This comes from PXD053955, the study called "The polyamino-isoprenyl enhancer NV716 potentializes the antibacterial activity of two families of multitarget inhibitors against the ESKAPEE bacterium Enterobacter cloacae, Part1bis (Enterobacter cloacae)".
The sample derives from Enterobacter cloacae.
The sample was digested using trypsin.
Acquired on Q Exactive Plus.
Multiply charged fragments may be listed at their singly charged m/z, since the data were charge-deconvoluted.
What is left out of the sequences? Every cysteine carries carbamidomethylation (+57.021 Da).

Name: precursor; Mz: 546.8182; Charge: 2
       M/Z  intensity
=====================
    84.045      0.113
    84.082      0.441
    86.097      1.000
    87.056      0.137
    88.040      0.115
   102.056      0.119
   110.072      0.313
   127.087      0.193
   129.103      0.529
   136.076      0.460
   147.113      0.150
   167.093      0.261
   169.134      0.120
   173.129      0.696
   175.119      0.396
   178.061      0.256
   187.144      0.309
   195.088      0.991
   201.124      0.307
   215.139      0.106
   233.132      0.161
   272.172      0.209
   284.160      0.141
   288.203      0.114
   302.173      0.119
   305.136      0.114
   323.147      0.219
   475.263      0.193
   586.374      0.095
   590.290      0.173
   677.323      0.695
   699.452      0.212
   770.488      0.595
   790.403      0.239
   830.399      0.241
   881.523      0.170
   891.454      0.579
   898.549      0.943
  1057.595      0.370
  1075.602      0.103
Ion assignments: 175.119 -> y1, 288.203 -> y2, 586.374 -> y5, 699.452 -> y6, 770.488 -> y7, 898.549 -> y8, 195.088 -> b2, 323.147 -> b3, 881.523 -> y8-17, 305.136 -> b3-18, 167.093 -> a2, 84.045 -> imm(Q-17), 86.097 -> imm(L/I), 110.072 -> imm(H)
Candidate sequences:
* GHQALLQGLR 0.99
Calculated monoisotopic mass: 1091.6200 Da; Precursor mass error: +1.7 ppm